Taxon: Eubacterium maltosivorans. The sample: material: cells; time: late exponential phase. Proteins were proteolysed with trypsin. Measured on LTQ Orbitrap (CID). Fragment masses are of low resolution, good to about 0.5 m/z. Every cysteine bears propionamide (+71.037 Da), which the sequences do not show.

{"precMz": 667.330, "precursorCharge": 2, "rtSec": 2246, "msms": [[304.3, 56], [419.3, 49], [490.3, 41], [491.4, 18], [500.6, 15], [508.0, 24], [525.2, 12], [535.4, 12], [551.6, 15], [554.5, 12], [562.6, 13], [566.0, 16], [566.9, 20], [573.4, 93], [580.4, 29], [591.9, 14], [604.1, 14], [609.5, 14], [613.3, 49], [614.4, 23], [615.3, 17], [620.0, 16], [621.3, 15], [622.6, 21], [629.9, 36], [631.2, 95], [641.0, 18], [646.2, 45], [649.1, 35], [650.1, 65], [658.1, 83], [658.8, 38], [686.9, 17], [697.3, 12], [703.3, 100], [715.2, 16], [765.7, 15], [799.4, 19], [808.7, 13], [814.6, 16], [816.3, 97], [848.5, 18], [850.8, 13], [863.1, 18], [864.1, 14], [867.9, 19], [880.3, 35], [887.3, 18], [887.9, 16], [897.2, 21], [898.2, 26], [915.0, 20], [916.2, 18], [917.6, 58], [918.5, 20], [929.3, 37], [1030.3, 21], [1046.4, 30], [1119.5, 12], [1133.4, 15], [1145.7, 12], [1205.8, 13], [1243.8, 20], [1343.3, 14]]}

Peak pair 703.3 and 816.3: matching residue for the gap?
The observed gap, 113.0, agrees with the residue mass of leucine or isoleucine (L/I), 113.1.

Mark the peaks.
304.3 = y2; 419.3 = y3; 490.3 = y4; 703.3 = y6; 816.3 = y7; 917.6 = y8; 1046.4 = y9; 1145.7 = y10; 573.4 = y10(2+); 631.2 = b6; 799.4 = y7-17; 613.3 = b6-18; 658.1 = precursor-18(2+); 491.4 = y4 13C; 614.4 = b6-18 13C; 918.5 = y8 13C

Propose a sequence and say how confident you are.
{"TSVETINVADER": "99%"}

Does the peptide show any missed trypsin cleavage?
No missed cleavages.